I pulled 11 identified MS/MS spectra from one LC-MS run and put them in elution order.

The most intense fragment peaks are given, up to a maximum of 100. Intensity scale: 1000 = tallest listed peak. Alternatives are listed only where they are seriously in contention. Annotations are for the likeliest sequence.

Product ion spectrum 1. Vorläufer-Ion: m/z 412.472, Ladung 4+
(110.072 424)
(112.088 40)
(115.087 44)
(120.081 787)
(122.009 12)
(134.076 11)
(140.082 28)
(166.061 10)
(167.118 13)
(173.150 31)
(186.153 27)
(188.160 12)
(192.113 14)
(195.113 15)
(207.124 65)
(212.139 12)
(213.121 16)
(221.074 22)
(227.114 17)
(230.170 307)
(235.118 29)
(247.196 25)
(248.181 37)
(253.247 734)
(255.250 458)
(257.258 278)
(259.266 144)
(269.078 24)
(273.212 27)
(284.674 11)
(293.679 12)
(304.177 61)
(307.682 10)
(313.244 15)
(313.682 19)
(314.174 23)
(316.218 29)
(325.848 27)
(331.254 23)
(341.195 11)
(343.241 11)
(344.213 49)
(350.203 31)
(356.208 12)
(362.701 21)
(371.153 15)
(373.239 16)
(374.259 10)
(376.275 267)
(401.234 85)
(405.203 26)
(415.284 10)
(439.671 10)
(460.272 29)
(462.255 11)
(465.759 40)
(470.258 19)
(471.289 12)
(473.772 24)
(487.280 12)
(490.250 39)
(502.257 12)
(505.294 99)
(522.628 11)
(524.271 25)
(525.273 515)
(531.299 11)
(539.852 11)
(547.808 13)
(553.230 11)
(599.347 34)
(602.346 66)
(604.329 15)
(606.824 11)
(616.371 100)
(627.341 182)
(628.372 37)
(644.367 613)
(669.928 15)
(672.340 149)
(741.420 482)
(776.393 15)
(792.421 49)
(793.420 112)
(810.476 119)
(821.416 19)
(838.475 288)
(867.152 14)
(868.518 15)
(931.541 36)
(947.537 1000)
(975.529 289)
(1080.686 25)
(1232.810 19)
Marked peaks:
376.275: y1 +K[+229.1629]
525.273: y2 +C[+45.9877]
672.340: y3 +F
405.203: y4++ +H
502.257: y6++ +PP
344.213: b1 +[+229.1629]-N
401.234: b2 +G
644.367: b4 +SR
741.420: b5 +P
838.475: b6 +P
975.529: b7 +H
325.848: b7+++
470.258: b3-H2O
627.341: b4-NH3
313.682: b4-H2O++
314.174: b4-NH3++
362.701: b5-NH3++
316.218: a1
373.239: a2
460.272: a3
616.371: a4
810.476: a6
947.537: a7
167.118: int. PP-CO
195.113: int. PP
207.124: int. PH-CO
235.118: int. PH
341.195: int. SRP
110.072: immonium H
112.088: immonium R-NH3
120.081: immonium F
230.170: intact tag
Ranking:
- [+229.1629]-NGSRPPHFC[+45.9877]K[+229.1629] | 0.90
Observed mass: 1645.859 Da

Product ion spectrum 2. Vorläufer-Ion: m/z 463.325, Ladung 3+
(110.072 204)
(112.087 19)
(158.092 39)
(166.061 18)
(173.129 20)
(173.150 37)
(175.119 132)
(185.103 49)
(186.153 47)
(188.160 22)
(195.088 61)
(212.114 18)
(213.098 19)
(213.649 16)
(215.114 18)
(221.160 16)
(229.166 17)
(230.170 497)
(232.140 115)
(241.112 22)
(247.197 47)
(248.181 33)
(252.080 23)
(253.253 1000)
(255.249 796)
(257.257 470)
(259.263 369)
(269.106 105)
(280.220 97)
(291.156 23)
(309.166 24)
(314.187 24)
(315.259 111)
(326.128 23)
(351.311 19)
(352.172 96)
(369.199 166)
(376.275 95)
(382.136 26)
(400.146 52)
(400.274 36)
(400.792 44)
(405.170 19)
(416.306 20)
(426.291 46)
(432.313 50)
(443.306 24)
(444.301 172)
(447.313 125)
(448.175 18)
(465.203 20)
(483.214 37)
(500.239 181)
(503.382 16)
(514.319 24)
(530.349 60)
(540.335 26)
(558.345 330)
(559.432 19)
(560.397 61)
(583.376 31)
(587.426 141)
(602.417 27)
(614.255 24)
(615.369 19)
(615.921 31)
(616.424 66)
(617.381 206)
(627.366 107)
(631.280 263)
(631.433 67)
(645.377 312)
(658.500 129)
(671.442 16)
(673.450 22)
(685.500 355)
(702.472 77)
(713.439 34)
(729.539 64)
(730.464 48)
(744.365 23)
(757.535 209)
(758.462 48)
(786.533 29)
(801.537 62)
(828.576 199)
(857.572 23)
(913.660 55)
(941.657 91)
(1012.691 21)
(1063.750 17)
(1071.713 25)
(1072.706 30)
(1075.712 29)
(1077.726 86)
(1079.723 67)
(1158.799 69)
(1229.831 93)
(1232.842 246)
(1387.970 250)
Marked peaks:
376.275: y1 +K(tmt)
447.313: y2 +A
560.397: y3 +L
631.433: y4 +A
702.472: y5 +A
801.537: y6 +V
587.426: b1 +(tmt)-K(tmt)
757.535: b3 +VA
828.576: b4 +A
941.657: b5 +L
1012.691: b6 +A
559.432: a1
658.500: a2
729.539: a3
913.660: a5
230.170: intact tag
Ranking:
- (tmt)-K(tmt)VAALAK(tmt) | 0.90
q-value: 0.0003; Observed mass: 1386.953 Da
Likely co-fragmented peptide: (tmt)-ITNSLMMHGR (3+, m/z 463.58): y1 175.119, y2 232.140, y3 369.199, b2 444.301, y4 500.239, b3 558.345, y5 631.280, b4 645.377, y6 744.365, b5 758.462

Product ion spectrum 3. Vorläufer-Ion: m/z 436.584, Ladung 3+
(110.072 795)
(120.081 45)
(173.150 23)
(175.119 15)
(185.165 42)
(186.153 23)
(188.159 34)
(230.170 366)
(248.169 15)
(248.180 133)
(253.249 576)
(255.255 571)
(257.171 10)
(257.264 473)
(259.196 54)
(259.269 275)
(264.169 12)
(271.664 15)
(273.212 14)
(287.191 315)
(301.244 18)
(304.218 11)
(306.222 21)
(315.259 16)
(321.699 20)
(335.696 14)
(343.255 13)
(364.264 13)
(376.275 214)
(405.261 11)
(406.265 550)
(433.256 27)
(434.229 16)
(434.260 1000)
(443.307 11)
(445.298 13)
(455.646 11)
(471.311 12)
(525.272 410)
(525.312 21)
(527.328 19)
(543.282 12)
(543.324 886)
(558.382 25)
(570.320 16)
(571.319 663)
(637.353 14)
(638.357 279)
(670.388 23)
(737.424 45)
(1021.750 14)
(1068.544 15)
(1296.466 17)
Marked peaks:
376.275: y1 +K[+229.1629]
525.272: y2 +C[+45.9877]
638.357: y3 +L
737.424: y4 +V
287.191: b1 +[+229.1629]-G
434.260: b2 +F
571.319: b3 +H
670.388: b4 +V
335.696: b4++
259.196: a1
406.265: a2
543.324: a3
110.072: immonium H
120.081: immonium F
230.170: intact tag
Ranking:
- [+229.1629]-GFHVLC[+45.9877]K[+229.1629] | 0.90
Observed mass: 1306.730 Da

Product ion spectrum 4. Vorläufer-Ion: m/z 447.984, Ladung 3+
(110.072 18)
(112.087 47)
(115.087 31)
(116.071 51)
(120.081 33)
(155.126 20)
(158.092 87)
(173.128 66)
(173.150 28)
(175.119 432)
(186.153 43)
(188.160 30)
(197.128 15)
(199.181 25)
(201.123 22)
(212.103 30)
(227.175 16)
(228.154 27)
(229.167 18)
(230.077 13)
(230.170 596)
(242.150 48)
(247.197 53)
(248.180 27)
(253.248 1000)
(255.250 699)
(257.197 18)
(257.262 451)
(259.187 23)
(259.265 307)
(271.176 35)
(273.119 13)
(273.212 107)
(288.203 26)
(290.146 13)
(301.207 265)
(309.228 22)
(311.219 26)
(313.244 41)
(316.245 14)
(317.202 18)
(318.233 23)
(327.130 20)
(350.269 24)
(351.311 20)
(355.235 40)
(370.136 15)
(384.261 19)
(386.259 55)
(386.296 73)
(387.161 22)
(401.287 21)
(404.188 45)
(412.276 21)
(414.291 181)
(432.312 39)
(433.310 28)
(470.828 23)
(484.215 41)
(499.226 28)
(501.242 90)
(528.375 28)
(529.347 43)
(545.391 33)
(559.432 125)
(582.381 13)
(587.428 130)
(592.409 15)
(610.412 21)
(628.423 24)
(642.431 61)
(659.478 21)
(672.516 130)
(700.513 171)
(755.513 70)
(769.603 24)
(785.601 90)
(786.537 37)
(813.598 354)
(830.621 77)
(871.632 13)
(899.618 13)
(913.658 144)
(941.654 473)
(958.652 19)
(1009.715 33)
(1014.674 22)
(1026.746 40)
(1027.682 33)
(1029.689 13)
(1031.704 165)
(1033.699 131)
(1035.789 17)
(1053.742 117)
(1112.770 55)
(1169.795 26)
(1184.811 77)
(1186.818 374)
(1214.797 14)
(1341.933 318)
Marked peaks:
175.119: y1 +R
288.203: y2 +L
401.287: y3 +L
529.347: y4 +Q
642.431: y5 +L
755.513: y6 +I
587.428: b1 +(tmt)-K(tmt)
700.513: b2 +I
813.598: b3 +L
941.654: b4 +Q
158.092: y1-NH3
271.176: y2-NH3
384.261: y3-NH3
559.432: a1
672.516: a2
785.601: a3
913.658: a4
1341.933: parent
355.235: int. ILQ
112.087: immonium R-NH3
230.170: intact tag
Ranking:
- (tmt)-K(tmt)ILQLLR | 0.98
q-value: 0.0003; Observed mass: 1340.930 Da

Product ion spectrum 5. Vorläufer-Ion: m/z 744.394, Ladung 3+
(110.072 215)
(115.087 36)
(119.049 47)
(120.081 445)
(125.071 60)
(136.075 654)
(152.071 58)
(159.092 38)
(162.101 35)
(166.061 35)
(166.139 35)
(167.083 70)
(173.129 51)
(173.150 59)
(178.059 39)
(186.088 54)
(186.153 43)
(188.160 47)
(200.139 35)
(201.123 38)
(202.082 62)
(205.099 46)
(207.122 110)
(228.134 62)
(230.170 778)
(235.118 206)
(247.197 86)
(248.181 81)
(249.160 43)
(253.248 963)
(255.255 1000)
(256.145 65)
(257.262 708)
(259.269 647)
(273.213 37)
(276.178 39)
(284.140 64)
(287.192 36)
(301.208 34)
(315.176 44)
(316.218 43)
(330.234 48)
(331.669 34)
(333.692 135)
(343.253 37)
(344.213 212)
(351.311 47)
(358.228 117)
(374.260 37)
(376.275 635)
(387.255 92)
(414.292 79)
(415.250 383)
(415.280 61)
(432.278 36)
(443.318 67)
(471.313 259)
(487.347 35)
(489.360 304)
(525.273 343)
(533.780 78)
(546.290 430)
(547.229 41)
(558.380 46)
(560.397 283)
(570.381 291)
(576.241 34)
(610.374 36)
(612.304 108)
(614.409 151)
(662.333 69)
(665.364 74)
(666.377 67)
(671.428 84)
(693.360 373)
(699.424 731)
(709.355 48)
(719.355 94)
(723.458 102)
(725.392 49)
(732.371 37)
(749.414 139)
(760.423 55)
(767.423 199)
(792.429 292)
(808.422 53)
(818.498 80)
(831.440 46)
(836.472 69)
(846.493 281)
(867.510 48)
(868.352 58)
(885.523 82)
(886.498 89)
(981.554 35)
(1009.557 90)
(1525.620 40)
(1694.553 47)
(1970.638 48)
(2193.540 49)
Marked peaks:
376.275: y1 +K[+229.1629]
525.273: y2 +C[+45.9877]
612.304: y3 +S
725.392: y4 +L
301.208: b1 +[+229.1629]-A
414.292: b2 +L
276.178: b3++ +H
666.377: b4 +D
333.692: b4++
767.423: b5 +T
749.414: b5-H2O
273.213: a1
110.072: immonium H
120.081: immonium F
230.170: intact tag
Ranking:
- [+229.1629]-ALHDTFSTFGSILSC[+45.9877]K[+229.1629] | 0.90
Observed mass: 2230.160 Da

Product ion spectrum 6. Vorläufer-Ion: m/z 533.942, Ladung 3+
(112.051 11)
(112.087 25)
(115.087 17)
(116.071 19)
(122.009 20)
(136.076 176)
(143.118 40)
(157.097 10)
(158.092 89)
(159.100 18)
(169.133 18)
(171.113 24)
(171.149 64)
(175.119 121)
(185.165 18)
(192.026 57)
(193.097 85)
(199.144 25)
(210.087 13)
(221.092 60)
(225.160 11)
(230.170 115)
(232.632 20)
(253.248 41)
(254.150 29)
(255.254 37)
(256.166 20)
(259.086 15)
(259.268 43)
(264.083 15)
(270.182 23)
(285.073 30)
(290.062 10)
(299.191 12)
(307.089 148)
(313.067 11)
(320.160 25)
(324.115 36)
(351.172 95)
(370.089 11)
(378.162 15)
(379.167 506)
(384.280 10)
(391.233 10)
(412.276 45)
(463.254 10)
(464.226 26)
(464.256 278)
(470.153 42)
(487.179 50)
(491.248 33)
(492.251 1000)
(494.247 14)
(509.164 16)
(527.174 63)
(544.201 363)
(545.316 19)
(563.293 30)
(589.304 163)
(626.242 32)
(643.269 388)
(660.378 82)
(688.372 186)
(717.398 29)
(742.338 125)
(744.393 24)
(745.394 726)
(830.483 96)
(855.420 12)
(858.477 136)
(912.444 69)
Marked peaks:
175.119: y1 +R
324.115: y2 +C[+45.9877]
487.179: y3 +Y
544.201: y4 +G
643.269: y5 +V
742.338: y6 +V
855.420: y7 +L
912.444: y8 +G
379.167: b1 +[+229.1629]-C[+45.9877]
492.251: b2 +I
589.304: b3 +P
688.372: b4 +V
745.394: b5 +G
858.477: b6 +L
158.092: y1-NH3
307.089: y2-NH3
470.153: y3-NH3
527.174: y4-NH3
626.242: y5-NH3
351.172: a1
464.256: a2
660.378: a4
717.398: a5
830.483: a6
143.118: int. GL-CO
157.097: int. VG
171.113: int. GL
171.149: int. VV-CO
193.097: int. GY-CO
199.144: int. VV
221.092: int. GY
254.150: int. PVG
256.166: int. VVG
270.182: int. VGL
285.073: int. YC[+45.9877]-CO
313.067: int. YC[+45.9877]
320.160: int. VGY
370.089: int. GYC[+45.9877]
112.087: immonium R-NH3
136.076: immonium Y
230.170: intact tag
Ranking:
- [+229.1629]-C[+45.9877]IPVGLVVGYC[+45.9877]R | 0.90
Observed mass: 1598.804 Da

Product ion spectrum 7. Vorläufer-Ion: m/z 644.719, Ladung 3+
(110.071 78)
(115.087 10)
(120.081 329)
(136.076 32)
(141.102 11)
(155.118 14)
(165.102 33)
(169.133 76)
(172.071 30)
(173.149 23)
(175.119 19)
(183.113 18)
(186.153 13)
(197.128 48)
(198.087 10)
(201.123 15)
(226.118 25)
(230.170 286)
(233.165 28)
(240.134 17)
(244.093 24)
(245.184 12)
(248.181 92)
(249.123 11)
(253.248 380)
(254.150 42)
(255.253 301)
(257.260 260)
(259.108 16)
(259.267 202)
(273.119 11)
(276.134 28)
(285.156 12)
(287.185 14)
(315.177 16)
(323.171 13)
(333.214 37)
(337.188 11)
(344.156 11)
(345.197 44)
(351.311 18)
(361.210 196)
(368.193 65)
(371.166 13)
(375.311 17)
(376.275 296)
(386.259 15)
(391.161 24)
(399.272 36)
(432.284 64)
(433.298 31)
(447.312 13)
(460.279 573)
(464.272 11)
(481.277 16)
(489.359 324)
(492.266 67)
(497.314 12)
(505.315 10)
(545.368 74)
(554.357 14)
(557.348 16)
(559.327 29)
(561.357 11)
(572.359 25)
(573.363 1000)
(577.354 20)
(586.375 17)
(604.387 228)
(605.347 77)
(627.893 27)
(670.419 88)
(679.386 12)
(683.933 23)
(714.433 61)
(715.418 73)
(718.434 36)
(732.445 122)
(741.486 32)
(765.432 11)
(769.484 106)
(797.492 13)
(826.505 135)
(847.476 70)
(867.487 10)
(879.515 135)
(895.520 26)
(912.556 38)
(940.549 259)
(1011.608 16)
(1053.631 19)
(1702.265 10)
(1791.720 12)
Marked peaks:
376.275: y1 +K(tmt)
489.359: y2 +L
245.184: y2++
604.387: y3 +D
732.445: y4 +Q
879.515: y5 +F
361.210: b1 +(tmt)-M
460.279: b2 +V
573.363: b3 +I
670.419: b4 +P
769.484: b5 +V
826.505: b6 +G
940.549: b7 +N
1053.631: b8 +I
586.375: y3-H2O
714.433: y4-H2O
715.418: y4-NH3
333.214: a1
432.284: a2
545.368: a3
741.486: a5
912.556: a7
169.133: int. PV-CO
172.071: int. GN
197.128: int. PV
244.093: int. QD
254.150: int. PVG
276.134: int. FQ
285.156: int. GNI
368.193: int. PVGN
391.161: int. FQD
481.277: int. PVGNI
120.081: immonium F
230.170: intact tag
Ranking:
- (tmt)-MVIPVGNIFQDLK(tmt) | 0.99
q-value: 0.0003; Observed mass: 1931.135 Da

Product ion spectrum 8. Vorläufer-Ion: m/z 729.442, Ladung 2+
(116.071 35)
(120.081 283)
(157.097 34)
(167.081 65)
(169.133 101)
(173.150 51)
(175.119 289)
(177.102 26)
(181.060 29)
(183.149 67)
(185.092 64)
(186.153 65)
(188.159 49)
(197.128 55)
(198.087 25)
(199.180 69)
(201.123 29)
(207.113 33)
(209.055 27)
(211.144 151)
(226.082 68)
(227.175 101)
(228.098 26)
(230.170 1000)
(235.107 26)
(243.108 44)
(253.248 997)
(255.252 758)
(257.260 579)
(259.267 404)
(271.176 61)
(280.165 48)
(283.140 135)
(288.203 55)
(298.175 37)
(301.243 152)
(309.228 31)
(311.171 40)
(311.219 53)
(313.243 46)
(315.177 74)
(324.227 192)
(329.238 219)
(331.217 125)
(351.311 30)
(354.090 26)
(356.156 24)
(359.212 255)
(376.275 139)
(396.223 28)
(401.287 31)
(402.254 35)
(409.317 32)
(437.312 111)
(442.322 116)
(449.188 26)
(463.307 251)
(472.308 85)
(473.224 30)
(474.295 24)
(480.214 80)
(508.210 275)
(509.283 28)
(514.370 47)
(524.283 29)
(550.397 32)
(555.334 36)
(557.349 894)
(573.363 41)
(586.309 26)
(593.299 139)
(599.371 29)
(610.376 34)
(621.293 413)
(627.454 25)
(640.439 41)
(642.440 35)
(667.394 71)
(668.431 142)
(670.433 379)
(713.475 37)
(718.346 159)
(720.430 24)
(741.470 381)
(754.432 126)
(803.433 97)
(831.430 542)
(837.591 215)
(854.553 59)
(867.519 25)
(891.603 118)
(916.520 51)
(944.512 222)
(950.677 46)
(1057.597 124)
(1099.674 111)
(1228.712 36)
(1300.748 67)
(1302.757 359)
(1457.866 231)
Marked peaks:
175.119: y1 +R
288.203: y2 +L
401.287: y3 +I
514.370: y4 +L
627.454: y5 +I
837.591: y7 +PL
950.677: y8 +L
1099.674: y9 +C[+45.9877]
359.212: b1 +[+229.1629]-E
508.210: b2 +C[+45.9877]
621.293: b3 +L
718.346: b4 +P
831.430: b5 +L
944.512: b6 +I
1057.597: b7 +L
271.176: y2-NH3
331.217: a1
480.214: a2
593.299: a3
803.433: a5
916.520: a6
324.227: int. LPL
437.312: int. LPLI
473.224: int. C[+45.9877]LPL
550.397: int. PLILI
230.170: intact tag
Ranking:
- [+229.1629]-EC[+45.9877]LPLILILR | 0.90
Observed mass: 1456.869 Da

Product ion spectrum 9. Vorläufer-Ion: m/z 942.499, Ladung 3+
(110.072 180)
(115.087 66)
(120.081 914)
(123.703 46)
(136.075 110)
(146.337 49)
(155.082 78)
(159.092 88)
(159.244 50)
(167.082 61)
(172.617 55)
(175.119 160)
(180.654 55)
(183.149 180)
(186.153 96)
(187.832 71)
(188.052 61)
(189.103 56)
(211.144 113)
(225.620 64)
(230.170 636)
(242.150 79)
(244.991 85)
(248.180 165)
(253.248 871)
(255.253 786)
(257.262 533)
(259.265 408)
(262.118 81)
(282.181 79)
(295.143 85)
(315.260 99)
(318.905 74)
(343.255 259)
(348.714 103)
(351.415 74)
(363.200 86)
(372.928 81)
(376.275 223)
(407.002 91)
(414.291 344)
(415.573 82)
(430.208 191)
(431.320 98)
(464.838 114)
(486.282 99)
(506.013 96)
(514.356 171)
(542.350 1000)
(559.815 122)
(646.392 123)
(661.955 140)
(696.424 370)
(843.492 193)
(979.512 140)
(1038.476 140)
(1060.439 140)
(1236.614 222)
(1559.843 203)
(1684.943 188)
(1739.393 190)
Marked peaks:
175.119: y1 +R
363.200: y3 +ST
646.392: y6 +GIL
979.512: y9 +C[+45.9877]LA
1236.614: y12 +AGE
343.255: b1 +[+229.1629]-L
414.291: b2 +A
542.350: b3 +Q
696.424: b5 +PG
843.492: b6 +F
315.260: a1
514.356: a3
242.150: int. LAG
282.181: int. PLA
430.208: int. QPGF
120.081: immonium F
230.170: intact tag
Ranking:
- [+229.1629]-LAQPGFQFFNPLAGEC[+45.9877]LAGILSTR | 0.90
Observed mass: 2824.475 Da

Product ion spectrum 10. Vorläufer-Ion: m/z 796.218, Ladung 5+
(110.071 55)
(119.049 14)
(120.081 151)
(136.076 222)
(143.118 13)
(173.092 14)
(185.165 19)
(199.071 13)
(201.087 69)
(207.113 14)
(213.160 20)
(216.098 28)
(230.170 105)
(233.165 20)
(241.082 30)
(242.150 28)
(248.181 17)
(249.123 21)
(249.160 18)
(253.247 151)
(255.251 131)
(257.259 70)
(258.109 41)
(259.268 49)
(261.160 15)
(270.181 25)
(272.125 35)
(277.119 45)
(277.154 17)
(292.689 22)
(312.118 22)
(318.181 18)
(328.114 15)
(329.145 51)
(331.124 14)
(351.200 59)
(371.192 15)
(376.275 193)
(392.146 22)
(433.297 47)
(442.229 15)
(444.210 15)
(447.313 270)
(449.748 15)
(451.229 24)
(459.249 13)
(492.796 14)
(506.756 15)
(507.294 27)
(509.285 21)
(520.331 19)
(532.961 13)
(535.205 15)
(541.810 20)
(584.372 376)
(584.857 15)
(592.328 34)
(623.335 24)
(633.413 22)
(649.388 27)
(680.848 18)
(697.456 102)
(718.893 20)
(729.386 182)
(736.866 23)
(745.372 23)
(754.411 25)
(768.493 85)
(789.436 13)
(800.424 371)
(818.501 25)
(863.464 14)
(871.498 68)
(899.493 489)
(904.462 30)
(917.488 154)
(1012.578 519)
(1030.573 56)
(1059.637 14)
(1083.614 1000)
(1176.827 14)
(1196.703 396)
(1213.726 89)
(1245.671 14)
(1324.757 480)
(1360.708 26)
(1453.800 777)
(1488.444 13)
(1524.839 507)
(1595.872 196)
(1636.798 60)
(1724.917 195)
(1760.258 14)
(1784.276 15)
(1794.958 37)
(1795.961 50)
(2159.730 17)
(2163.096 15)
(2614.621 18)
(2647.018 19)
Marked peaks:
376.275: y1 +K[+229.1629]
447.313: y2 +A
584.372: y3 +H
292.689: y3++
697.456: y4 +I
768.493: y5 +A
917.488: y6 +C[+45.9877]
459.249: y6++
1030.573: y7 +L
1245.671: y9 +TN
623.335: y9++
680.848: y10++ +D
745.372: y11++ +E
1636.798: y12 +F
592.328: b3 +[+229.1629]-FQS
729.386: b4 +H
800.424: b5 +A
899.493: b6 +V
1012.578: b7 +L
1083.614: b8 +A
1196.703: b9 +L
1324.757: b10 +Q
1453.800: b11 +E
1524.839: b12 +A
1595.872: b13 +A
1724.917: b14 +E
1795.961: b15 +A
718.893: b11-NH3++
754.411: b12-NH3++
789.436: b13-H2O++
871.498: a6
173.092: int. EA-CO
185.165: int. VL-CO
201.087: int. EA
213.160: int. VL
216.098: int. QS
233.165: int. LF-CO
242.150: int. LQ
249.123: int. FE-CO
249.160: int. YL-CO
258.109: int. QE
261.160: int. LF
270.181: int. LVG
272.125: int. EAA
277.119: int. FE
277.154: int. YL
318.181: int. GLF
329.145: int. QEA
331.124: int. DTN
371.192: int. LQE
392.146: int. FED
442.229: int. ALQE
444.210: int. DTNL
110.071: immonium H
120.081: immonium F
136.076: immonium Y
230.170: intact tag
Ranking:
- [+229.1629]-FQSHAVLALQEAAEAYLVGLFEDTNLC[+45.9877]AIHAK[+229.1629] | 0.90
Observed mass: 3976.054 Da

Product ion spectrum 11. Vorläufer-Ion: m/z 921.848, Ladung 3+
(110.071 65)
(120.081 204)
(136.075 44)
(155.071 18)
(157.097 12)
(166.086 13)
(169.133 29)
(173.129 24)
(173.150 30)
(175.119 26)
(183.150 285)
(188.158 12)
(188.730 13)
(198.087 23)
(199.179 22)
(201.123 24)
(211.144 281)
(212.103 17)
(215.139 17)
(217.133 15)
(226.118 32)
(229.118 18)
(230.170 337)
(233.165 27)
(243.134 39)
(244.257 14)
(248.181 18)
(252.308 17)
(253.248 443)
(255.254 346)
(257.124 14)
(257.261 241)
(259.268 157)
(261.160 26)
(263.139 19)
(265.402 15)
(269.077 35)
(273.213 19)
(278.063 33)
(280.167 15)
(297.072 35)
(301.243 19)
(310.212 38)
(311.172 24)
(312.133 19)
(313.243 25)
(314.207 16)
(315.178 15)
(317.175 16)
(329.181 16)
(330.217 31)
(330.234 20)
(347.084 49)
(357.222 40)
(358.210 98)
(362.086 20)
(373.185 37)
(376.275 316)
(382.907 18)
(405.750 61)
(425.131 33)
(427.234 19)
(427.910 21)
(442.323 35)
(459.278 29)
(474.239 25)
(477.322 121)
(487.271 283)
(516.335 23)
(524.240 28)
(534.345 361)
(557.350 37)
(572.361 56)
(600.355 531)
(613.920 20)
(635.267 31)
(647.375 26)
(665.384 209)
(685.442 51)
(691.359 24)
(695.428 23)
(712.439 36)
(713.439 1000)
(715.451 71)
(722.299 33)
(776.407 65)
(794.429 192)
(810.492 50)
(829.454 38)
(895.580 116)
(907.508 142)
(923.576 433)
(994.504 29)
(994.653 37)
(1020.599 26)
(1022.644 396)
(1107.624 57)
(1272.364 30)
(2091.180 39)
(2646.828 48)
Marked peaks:
376.275: y1 +K[+229.1629]
477.322: y2 +T
534.345: y3 +G
665.384: y4 +M
794.429: y5 +E
907.508: y6 +L
1020.599: y7 +L
1107.624: y8 +S
487.271: b2 +[+229.1629]-QE
600.355: b3 +L
713.439: b4 +L
810.492: b5 +P
923.576: b6 +L
1022.644: b7 +V
516.335: y3-H2O
647.375: y4-H2O
695.428: b4-H2O
330.234: a1
459.278: a2
572.361: a3
685.442: a4
895.580: a6
994.653: a7
173.129: int. SL-CO
183.150: int. LP-CO
201.123: int. SL
211.144: int. LP
215.139: int. EL-CO
233.165: int. LF-CO
243.134: int. EL
261.160: int. LF
269.077: int. FC[+45.9877]-CO
278.063: int. C[+45.9877]Q
297.072: int. FC[+45.9877]
310.212: int. PLV
311.172: int. QSL-H2O
314.207: int. SLL
329.181: int. QSL
358.210: int. PLF
425.131: int. FC[+45.9877]Q
635.267: int. PLFC[+45.9877]Q
722.299: int. PLFC[+45.9877]QS
120.081: immonium F
230.170: intact tag
Ranking:
- [+229.1629]-QELLPLVPLFC[+45.9877]QSLLEMGTK[+229.1629] | 0.90
Observed mass: 2762.522 Da

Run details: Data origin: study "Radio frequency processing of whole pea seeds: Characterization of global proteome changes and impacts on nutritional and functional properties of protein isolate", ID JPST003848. The specimen is from Lathyrus oleraceus subsp. oleraceus. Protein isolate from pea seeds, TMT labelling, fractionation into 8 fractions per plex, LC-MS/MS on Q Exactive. Proteolytic enzyme: trypsin. Run on Q Exactive.